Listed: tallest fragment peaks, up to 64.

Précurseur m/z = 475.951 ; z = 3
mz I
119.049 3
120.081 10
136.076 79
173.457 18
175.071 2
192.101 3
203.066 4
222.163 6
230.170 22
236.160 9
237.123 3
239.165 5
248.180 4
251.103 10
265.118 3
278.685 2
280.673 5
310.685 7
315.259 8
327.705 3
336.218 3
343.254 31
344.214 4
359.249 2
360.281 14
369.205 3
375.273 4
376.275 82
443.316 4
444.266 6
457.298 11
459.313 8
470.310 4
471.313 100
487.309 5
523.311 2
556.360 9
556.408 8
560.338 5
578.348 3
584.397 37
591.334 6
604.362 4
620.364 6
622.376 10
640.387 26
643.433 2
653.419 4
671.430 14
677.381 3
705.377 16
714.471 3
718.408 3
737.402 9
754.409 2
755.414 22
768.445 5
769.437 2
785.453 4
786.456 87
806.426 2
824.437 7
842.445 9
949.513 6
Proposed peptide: [+229.1629]-IQLSDYTK[+229.1629]
Confidence in the match: confident, 99%
Competing matches: none close
Theoretical neutral mass: 1424.8281 Da; Backbone bonds with an ion: 7 of 7; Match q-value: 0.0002; Neutral mass: 1424.831 Da; Residues whose order the peaks leave open: none
Assigned peaks: 471.313 -> b2, 786.456 -> b5, 376.275 -> y1, 136.076 -> Imm-Y, 584.397 -> b3, 343.254 -> b1, 640.387 -> y3, 230.170 -> tag ion, 755.414 -> y4, 671.430 -> b4, 622.376 -> y3-H2O, 737.402 -> y4-H2O, 842.445 -> y5, 315.259 -> a1, 459.313 -> y2-H2O, 824.437 -> y5-H2O, 949.513 -> b6, 768.445 -> b5-H2O, 239.165 -> y2^2+, 443.316 -> a2, 653.419 -> b4-H2O, 203.066 -> int(SD), 369.205 -> y4-H2O^2+, 237.123 -> int(YT-CO), 265.118 -> int(YT), 643.433 -> a4, 359.249 -> y1-NH3, 175.071 -> int(SD-CO)

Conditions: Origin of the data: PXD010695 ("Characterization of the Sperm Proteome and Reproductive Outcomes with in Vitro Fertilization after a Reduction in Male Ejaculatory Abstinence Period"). Organism(s): Homo sapiens. Sample details: material: sperm from semen; clinical group: normal. Digestion enzyme: trypsin. Spectra were recorded on Orbitrap Fusion using HCD fragmentation.